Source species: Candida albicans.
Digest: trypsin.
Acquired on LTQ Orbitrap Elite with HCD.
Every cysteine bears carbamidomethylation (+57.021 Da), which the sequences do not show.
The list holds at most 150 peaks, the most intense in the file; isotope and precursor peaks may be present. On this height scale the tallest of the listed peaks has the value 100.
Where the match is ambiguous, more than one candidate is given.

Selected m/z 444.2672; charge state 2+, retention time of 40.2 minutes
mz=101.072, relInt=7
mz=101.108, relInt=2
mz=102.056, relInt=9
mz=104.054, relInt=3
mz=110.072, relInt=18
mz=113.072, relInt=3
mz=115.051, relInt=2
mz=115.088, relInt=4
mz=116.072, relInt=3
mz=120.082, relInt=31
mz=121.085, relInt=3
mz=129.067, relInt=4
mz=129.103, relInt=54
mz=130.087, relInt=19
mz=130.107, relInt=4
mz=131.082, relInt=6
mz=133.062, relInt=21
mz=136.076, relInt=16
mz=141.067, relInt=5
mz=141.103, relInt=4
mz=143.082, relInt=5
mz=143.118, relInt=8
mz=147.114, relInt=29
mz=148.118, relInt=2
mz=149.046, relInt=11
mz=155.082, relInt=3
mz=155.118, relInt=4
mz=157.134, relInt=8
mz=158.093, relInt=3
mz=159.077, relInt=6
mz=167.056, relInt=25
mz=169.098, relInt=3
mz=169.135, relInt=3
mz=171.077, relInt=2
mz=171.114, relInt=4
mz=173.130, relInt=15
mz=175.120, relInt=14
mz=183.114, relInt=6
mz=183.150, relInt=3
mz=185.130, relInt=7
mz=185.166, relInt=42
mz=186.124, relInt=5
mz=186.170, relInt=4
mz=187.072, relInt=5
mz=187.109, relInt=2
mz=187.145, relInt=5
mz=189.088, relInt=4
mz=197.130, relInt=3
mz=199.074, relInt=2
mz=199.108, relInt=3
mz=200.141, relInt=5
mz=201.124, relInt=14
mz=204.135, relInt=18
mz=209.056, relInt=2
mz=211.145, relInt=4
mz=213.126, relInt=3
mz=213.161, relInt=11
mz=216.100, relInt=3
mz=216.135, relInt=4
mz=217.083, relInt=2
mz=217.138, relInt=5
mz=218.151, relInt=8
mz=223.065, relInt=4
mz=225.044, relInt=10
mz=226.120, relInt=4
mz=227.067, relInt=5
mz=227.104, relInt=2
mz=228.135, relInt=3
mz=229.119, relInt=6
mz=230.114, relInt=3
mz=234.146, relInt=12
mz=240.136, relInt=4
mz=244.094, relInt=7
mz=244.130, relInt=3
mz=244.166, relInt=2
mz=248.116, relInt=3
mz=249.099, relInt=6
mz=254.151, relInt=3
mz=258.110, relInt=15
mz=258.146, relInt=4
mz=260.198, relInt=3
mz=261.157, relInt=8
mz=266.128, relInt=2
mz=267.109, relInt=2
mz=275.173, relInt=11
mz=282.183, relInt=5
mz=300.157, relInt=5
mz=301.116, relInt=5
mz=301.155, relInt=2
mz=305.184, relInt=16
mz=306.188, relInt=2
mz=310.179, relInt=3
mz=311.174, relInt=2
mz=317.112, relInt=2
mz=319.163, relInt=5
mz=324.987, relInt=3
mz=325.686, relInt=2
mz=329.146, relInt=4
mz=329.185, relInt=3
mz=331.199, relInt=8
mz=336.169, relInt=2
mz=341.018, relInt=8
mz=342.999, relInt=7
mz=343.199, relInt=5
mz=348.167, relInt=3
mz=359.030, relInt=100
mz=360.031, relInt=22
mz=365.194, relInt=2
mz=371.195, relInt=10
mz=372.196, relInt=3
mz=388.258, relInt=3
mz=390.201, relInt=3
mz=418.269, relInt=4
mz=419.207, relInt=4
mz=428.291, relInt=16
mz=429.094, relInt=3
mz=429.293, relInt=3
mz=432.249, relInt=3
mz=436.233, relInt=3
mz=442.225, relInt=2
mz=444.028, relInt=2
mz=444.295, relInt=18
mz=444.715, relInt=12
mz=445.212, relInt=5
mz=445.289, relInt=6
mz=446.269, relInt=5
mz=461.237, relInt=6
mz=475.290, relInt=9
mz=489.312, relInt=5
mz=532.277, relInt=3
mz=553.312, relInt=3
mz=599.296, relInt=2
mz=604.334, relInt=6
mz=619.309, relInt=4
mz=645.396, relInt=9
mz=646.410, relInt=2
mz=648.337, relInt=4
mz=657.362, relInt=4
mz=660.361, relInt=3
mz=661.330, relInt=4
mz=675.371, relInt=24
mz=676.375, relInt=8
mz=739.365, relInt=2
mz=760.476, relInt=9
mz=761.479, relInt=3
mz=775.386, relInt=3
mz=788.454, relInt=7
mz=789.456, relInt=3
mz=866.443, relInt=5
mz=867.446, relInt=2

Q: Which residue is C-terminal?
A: Lysine (K)

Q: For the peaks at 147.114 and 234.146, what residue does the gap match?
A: A gap of 87.032 fits serine (S), residue mass 87.032.

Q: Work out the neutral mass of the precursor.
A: (m/z − 1.00728) × 2 = 886.520 Da.

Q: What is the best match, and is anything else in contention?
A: {"VLADAIASK": 0.99}

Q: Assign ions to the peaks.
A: [(101.108, "immonium K"), (129.103, "y1-H2O"), (130.087, "y1-NH3"), (130.107, "y1-H2O M+1"), (147.114, "y1"), (148.118, "y1 M+1"), (185.166, "a2"), (186.170, "a2 M+1"), (201.124, "y4-NH3++"), (213.161, "b2"), (216.135, "y2-H2O"), (234.146, "y2"), (258.110, "ADA internal"), (300.157, "LAD internal"), (305.184, "y3"), (306.188, "y3 M+1"), (329.185, "y7-H2O++"), (343.199, "AIAS internal"), (371.195, "LADA internal"), (372.196, "LADA internal M+1"), (418.269, "y4"), (604.334, "y6"), (657.362, "y7-H2O"), (675.371, "y7"), (676.375, "y7 M+1"), (788.454, "y8"), (789.456, "y8 M+1")]
Further peaks fit a co-eluting peptide: DQGISLAGK/2 at m/z 444.75, with y2 204.135, b2 244.094, y3 275.173, b3 301.116, y4 388.258, y5 475.290, y7 645.396